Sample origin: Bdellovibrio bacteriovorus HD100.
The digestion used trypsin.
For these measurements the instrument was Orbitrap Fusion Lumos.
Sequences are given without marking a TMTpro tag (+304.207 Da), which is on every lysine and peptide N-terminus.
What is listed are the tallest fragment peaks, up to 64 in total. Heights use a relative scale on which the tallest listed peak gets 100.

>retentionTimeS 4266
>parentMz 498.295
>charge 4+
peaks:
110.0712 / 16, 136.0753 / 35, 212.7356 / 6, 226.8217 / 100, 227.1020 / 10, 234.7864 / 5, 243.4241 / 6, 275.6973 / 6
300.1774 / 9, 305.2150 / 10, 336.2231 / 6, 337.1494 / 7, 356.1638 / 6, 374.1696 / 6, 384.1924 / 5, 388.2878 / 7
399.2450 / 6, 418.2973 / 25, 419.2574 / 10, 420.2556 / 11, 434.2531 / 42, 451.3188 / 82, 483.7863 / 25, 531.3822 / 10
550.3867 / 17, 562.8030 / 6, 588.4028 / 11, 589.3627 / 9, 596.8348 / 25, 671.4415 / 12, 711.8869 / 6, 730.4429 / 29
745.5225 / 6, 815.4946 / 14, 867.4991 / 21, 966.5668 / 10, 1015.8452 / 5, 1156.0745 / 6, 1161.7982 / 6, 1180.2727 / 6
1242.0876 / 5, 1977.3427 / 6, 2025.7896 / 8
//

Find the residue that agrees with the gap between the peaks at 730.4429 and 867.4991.
The gap amounts to 137.0562; the matching residue is histidine (H) at residue mass 137.0589.

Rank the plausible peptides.
NPTLHVPEFTVK, secure, 99%

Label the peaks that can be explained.
110.0712	immonium H
227.1020	int PE
275.6973	y2^2+
305.2150	cleaved tag
374.1696	int PEF
419.2574	b1
434.2531	b5^2+
451.3188	y1
483.7863	b6^2+
550.3867	y2
589.3627	a3
596.8348	b8^2+
711.8869	b10-H2O^2+
730.4429	b4
867.4991	b5
966.5668	b6

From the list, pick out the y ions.
y1 and y2.

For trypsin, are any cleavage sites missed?
Missed cleavages: none.

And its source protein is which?
ABC-type antimicrobial peptide transporter, ATPase component (Bd1111, Q6MNW9), residues 21 to 32.